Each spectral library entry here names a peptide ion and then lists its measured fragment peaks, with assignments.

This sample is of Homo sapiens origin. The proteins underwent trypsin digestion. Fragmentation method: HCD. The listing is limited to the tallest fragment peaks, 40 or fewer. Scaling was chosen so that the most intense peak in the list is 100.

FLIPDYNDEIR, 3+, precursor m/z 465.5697
[
102.055,7 <immonium E>
103.054,4
119.049,6
120.081,83 <immonium F>
129.102,8
136.075,100 <immonium Y>
147.112,4
158.092,4 <y1-NH3+>
175.118,33 <y1+>
185.092,5 <internal PD-CO>
199.180,4
201.087,7
213.087,20 <internal PD>
215.138,4 <internal EI-CO>
233.164,53 <a2+>
243.133,3 <internal EI>
251.102,3
261.159,79 <b2+>
271.175,5 <y2-NH3+>
288.202,41 <y2+>
326.169,7 <internal IPD>
371.238,4
374.242,12 <b3+>
376.150,6 <internal PDY>
399.235,6 <y3-H2O+>
417.244,19 <y3+>
502.716,4 <y8-NH3++>
511.231,7 <y8++>
532.271,31 <y4+>
588.188,4
611.276,5
618.301,5
629.287,22 <y5-NH3+>
636.296,5
646.314,20 <y5+>
657.279,5
792.346,8 <y6-NH3+>
809.378,7 <y6+>
907.376,3 <y7-NH3+>
924.409,6 <y7+>
]
Match confidence: 99%

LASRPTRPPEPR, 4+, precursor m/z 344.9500
[
112.087,2 <immonium R-NH3>
115.087,1
157.134,5 <a2+>
159.076,1 <internal AS>
175.119,5 <y1+>
185.128,2 <b2+>
227.115,2
255.144,2 <y2-NH3+>
272.171,26 <y2+>
298.163,4 <y5++>
299.674,1
315.177,3 <internal ASR>
335.193,6
398.223,24 <y10+++>
402.220,2
407.228,1
415.899,5
421.902,100 <y11+++>
447.251,2
461.249,4
475.264,9 <y8++>
482.770,9
487.762,1
496.767,20
544.801,2 <b10-NH3++>
545.298,2 <b10-NH3++ isotope>
554.300,2
581.316,1
588.314,3 <y10-NH3++>
595.320,8 <y5+>
652.351,2
678.356,3 <internal PTRPPE>
]
Match confidence: 99%

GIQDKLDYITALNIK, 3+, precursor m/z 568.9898
[
101.072,13 <immonium Q>
120.081,32
129.103,25 <y1-H2O+>
130.087,7 <y1-NH3+>
133.086,20
136.076,49 <immonium Y>
143.118,77 <a2+>
145.097,8 <internal TA-CO>
147.113,18 <y1+>
171.113,18 <b2+>
173.092,10 <internal TA>
183.149,10
187.144,49 <internal IT-CO>
200.140,10 <internal LN-CO>
211.144,16
215.139,14 <internal IT>
228.135,18 <internal LN>
260.197,14 <y2+>
268.166,8
299.172,14 <b3+>
357.213,15 <y3-NH3+>
374.240,17 <y3+>
400.219,15 <internal TALN>
487.324,32 <y4+>
512.332,9
513.303,9
558.361,32 <y5+>
659.409,100 <y6+>
703.350,8
713.419,16
713.492,8
759.420,13 <y13-NH3++>
763.362,8
770.405,28 <b7+>
772.492,11 <y7+>
774.385,9
920.452,8
921.455,37
933.469,39 <b8+>
1050.585,9 <y9+>
]
Match confidence: 99%